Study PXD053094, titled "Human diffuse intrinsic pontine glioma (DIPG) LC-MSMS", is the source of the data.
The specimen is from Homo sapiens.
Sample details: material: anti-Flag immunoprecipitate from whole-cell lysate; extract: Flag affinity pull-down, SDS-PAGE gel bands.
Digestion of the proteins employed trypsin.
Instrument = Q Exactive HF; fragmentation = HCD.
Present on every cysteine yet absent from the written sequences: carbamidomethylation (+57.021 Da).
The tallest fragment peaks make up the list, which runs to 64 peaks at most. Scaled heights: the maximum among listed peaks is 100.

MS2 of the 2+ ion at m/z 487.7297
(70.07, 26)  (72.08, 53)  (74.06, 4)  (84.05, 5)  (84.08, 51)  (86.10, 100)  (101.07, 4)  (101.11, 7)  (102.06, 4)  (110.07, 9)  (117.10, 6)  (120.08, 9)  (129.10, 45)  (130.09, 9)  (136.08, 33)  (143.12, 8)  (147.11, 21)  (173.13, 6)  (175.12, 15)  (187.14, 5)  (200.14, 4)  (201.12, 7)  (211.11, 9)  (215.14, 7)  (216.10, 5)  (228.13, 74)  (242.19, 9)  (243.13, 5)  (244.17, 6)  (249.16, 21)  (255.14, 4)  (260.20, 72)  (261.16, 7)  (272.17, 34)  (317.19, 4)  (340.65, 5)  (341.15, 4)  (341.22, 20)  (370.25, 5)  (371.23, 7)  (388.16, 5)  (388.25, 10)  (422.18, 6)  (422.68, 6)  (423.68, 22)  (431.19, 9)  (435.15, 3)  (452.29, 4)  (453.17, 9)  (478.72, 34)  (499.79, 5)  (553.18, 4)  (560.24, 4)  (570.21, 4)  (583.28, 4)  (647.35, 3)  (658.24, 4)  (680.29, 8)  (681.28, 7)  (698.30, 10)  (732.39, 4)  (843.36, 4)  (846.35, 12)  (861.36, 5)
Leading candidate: LYDIDVAK, carrying a calcium ion in place of two protons (+37.947 Da) at an undetermined site
Probability correct: 0.90
Protein match: Large ribosomal subunit protein uL23 (RPL23A, P62750); Residues: 116-123; Taxon: Homo sapiens; Precursor neutral mass: 973.445 Da
Identified fragments: 147.11: y1, 583.28: y5, 698.30: y6, 861.36: y7, 431.19: y7²⁺, 658.24: b5, 129.10: y1-H2O, 130.09: y1-NH3, 200.14: y2-H2O, 201.12: y2-NH3, 453.17: y4-NH3, 680.29: y6-H2O, 681.28: y6-NH3, 340.65: y6-H2O²⁺, 843.36: y7-H2O, 422.18: y7-H2O²⁺, 422.68: y7-NH3²⁺, 249.16: a2, 478.72: p-H2O²⁺, 72.08: imm(V), 84.08: imm(K-NH3), 86.10: imm(L/I), 101.11: imm(K), 136.08: imm(Y)